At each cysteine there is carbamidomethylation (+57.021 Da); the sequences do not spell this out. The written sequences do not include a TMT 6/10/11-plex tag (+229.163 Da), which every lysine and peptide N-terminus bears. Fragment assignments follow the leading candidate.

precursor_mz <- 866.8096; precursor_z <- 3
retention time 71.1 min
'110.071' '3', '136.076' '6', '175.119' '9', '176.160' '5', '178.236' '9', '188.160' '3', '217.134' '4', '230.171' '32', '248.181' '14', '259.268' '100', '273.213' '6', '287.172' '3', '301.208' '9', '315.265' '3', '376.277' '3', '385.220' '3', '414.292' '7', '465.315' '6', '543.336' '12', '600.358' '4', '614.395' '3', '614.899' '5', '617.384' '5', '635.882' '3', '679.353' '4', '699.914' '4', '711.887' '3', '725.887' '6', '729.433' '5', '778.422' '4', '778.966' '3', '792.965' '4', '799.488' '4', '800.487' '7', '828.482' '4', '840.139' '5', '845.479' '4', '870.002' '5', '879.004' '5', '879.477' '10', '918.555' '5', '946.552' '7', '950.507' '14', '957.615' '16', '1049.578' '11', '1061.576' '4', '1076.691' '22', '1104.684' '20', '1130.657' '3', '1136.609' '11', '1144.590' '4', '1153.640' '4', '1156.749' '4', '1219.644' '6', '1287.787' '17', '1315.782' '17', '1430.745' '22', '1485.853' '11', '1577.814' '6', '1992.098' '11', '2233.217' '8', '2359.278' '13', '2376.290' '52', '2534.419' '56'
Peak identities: 230.17: tag ion, 1076.69: a6, 1430.75: y13-CH4SO, 1104.68: b6, 1315.78: b8, 1287.79: a8, 957.62: b5, 950.51: y8, 543.34: b3, 1992.10: y16-CH4SO, 1049.58: y9, 1485.85: b10-CH4SO, 1136.61: y10, 879.48: y7, 175.12: y1, 301.21: b1, 414.29: b2, 1577.81: y14-CH4SO, 136.08: immonium Y, 273.21: a1, 1219.64: y11-CH4SO, 679.35: y5, 778.42: y6, 845.48: p-CH4SO+++, 600.36: b4, 385.22: y3-NH3
Best match: ALEGKFPNM(ox)SVATVYNNLR
Estimated confidence: near certain
Calculated monoisotopic mass: 2597.4041 Da | Precursor mass error: +1.1 ppm | Share of listed intensity explained: 43% | Source protein: Peroxide operon regulator (perR, P71086) | Location: 46-64 | Species: Bacillus subtilis | Measured neutral mass: 2597.407 Da | Order not fixed by the main ion series: P7-N8, Y15-L18

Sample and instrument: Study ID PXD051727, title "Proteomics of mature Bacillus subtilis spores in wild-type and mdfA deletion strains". The sample was obtained from Bacillus subtilis PY79. The sample: strain: PY79; material: mature spores; extract: high pH reversed-phase peptide fraction; fraction: 7. The proteins had been digested by trypsin. These spectra were measured on Orbitrap Fusion.